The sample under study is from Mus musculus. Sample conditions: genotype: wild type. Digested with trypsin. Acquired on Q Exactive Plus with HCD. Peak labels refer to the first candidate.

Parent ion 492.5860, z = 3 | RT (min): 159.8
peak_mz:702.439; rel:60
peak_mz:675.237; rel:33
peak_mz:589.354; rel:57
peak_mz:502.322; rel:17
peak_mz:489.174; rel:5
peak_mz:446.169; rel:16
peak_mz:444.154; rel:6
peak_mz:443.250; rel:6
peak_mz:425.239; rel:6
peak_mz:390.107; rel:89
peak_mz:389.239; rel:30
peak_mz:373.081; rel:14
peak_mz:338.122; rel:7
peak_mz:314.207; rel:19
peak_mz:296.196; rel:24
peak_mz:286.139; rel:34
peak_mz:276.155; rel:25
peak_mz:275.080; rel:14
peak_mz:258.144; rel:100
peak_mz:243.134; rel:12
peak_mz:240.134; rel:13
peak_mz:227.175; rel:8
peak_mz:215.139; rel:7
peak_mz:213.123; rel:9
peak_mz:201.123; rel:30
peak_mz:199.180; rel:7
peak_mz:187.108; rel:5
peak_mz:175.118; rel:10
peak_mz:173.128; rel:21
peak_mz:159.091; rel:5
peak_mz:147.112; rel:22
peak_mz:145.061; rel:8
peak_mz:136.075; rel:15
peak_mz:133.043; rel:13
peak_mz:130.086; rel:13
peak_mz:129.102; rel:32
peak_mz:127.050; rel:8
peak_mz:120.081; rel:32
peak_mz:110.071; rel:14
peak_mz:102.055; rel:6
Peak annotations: y1 +K at 147.112; y2 +E at 276.155; y3 +L at 389.239; y4 +L at 502.322; y5 +S at 589.354; y6 +L at 702.439; b2 +(cam)-DI at 286.139; b3 +C(cam) at 446.169; b5 +ND at 675.237; y1-18 at 129.102; y1-17 at 130.086; a1 at 145.061; a2 at 258.144; int LS-28 at 173.128; int LL-28 at 199.180; int LS at 201.123; int LE-28 at 215.139; int LL at 227.175; int LE at 243.134; int C(cam)N at 275.080; int LSL-18 at 296.196; int LSL at 314.207; int C(cam)ND at 390.107; int SLLE at 443.250; int C(cam)NDV at 489.174; immonium E at 102.055; immonium C(cam) at 133.043
Matches:
* (cam)-DIC(cam)NDVLSLLEK, 70%